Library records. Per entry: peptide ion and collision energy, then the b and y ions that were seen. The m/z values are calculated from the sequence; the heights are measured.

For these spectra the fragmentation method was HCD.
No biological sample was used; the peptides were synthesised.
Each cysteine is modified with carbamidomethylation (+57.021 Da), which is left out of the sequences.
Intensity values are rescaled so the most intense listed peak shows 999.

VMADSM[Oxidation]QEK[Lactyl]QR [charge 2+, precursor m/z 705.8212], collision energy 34
175.1190 442 y1
231.1162 999 b2
302.1533 95 b3
303.1775 241 y2
417.1802 56 b4
454.2187 62 y6^2+
497.7347 59 y7^2+
503.2936 491 y3
632.3362 615 y4
760.3948 797 y5
907.4302 234 y6
994.4622 522 y7
1109.4891 702 y8
1180.5262 989 y9
1311.5668 56 y10

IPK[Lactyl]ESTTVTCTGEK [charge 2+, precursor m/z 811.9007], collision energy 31
147.1128 410 y1
211.1441 408 b2
276.1554 579 y2
333.1768 967 y3
411.2602 999 b3
434.2245 255 y4
515.2768 324 b9^2+
606.7743 327 y11^2+
695.3029 52 y6
728.3825 854 b6
794.3713 346 y7
829.4302 45 b7

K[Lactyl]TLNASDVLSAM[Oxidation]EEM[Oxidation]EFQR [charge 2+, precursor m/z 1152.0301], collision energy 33
175.1190 945 y1
302.1711 778 b2
303.1775 516 y2
415.2551 301 b3
450.2459 353 y3
529.2980 479 b4
600.3351 999 b5
726.3239 286 y5
855.3665 283 y6
984.4091 251 y7
1202.4817 277 y9
1289.5137 509 y10
1402.5978 278 y11

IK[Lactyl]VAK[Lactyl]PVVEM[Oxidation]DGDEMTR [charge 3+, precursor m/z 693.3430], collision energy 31
175.1190 999 y1
204.1072 129 y3^2+
276.1666 338 y2
314.2074 419 b2
342.7182 440 b5^2+
391.2445 482 b6^2+
407.2071 232 y3
412.1662 23 y7^2+
413.2758 196 b3
440.7787 165 b7^2+
484.3130 423 b4
485.6839 78 y8^2+
536.2497 313 y4
550.2051 52 y9^2+
599.7394 9 y10^2+
628.3519 71 b10^2+
651.2767 45 y5
684.4291 839 b5
697.8000 126 y12^2+
708.2981 551 y6
714.3762 10 b12^2+
781.4818 73 b6
823.3251 386 y7
836.4109 61 b14^2+
880.5502 323 b7
952.4550 41 b16^2+
970.3605 219 y8
979.6187 10 b8
1099.4031 391 y9
1108.6613 4 b9
1198.4714 262 y10
1394.5927 16 y12